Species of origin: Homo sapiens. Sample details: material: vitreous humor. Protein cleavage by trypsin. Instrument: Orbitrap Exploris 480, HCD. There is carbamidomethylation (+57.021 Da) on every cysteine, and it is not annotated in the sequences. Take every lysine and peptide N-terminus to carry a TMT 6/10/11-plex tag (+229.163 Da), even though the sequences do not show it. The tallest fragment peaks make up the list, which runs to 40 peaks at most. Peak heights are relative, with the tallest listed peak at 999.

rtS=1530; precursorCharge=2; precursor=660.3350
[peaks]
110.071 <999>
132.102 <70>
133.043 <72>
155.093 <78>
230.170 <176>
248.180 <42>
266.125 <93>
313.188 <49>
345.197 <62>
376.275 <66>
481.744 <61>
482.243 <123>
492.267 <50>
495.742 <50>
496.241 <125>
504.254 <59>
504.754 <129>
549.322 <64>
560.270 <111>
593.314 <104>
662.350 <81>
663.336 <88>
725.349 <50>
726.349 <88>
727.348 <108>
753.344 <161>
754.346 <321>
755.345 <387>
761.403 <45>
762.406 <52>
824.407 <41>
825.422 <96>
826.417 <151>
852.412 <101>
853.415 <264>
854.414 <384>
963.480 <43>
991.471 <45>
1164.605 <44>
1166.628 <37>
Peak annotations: y1+ +L (132.102), b1+ +D (345.197), b2+ +F (492.267), b3+ +T (593.314), b4+ +C (753.344), b5+ +V (852.412), y3-H2O+ (313.188), a4+ (725.349), imm(H) (110.071), imm(C(cam)) (133.043), intact tag (230.170)
Proposed peptide: DFTCVHQAL [moderate]
Neutral mass: 1318.655 Da